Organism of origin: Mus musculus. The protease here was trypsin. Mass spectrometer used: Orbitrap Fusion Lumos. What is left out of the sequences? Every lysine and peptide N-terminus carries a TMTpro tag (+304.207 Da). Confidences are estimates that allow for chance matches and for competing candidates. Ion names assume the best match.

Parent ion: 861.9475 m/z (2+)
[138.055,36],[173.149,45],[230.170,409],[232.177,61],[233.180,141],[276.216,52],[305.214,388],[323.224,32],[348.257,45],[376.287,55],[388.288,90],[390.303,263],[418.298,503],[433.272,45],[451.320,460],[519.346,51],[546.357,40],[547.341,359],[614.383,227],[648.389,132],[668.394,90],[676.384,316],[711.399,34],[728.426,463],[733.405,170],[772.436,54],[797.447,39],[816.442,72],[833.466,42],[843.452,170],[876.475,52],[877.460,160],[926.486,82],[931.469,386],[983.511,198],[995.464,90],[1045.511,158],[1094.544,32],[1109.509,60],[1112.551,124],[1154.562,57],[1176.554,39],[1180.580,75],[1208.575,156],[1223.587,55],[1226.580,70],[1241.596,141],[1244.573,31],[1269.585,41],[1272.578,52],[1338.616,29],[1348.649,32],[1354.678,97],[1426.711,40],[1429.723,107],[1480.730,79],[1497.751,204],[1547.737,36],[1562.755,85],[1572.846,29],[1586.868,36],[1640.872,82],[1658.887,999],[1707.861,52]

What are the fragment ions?
| m/z | ion |
|---|---|
| 451.320 | y1 +K |
| 614.383 | y2 +Y |
| 728.426 | y3 +N |
| 843.452 | y4 +D |
| 1176.554 | y7 +EGM[Oxidation] |
| 418.298 | b1 +L |
| 547.341 | b2 +E |
| 676.384 | b3 +E |
| 733.405 | b4 +G |
| 995.464 | b6 +M[Oxidation]D |
| 1109.509 | b7 +N |
| 1272.578 | b8 +Y |
| 711.399 | y3-NH3 |
| 926.486 | y5-CH4SO |
| 983.511 | y6-CH4SO |
| 1112.551 | y7-CH4SO |
| 1241.596 | y8-CH4SO |
| 816.442 | b5-CH4SO |
| 931.469 | b6-CH4SO |
| 1045.511 | b7-CH4SO |
| 1208.575 | b8-CH4SO |
| 390.303 | a1 |
| 519.346 | a2 |
| 648.389 | a3 |
| 1244.573 | a8 |
| 305.214 | tag ion |

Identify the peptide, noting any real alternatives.
LEEGM[Oxidation]DNYK (confident, 99%)